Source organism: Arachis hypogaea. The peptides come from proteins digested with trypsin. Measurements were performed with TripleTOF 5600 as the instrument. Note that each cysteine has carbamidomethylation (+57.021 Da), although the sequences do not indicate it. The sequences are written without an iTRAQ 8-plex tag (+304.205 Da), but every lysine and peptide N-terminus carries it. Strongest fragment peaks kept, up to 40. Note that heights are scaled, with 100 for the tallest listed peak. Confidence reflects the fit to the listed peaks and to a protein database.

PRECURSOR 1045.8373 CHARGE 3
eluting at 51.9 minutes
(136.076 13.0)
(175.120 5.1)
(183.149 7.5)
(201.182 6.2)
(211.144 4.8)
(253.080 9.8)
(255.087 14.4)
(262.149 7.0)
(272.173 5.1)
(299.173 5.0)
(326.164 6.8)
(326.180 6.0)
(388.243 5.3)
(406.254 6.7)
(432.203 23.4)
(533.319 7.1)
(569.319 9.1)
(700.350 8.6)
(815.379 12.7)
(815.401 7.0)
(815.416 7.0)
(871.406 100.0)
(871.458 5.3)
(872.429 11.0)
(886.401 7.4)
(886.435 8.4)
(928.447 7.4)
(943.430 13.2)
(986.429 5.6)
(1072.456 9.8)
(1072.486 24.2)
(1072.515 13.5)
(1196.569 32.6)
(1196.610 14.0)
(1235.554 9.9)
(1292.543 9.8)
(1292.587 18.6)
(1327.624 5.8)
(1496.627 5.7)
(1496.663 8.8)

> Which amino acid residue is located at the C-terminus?
R, arginine.

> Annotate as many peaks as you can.
mz,ion
136.076,immonium Y
175.120,y(1)
183.149,int. PL-CO
211.144,int. PL
272.173,y(2)
299.173,int. GLQ
406.254,b(1)
432.203,y(3)
569.319,b(2)
815.401,b(4)
871.406,y(7)
886.435,b(5)
986.429,y(8)
1072.486,b(7)
1196.569,y(10)
1235.554,b(8)
1292.587,b(9)
1327.624,y(11)
1496.663,b(11)

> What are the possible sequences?
TYMDAGEYGFGLQAMPLDPLNDCPR
Estimated confidence: very high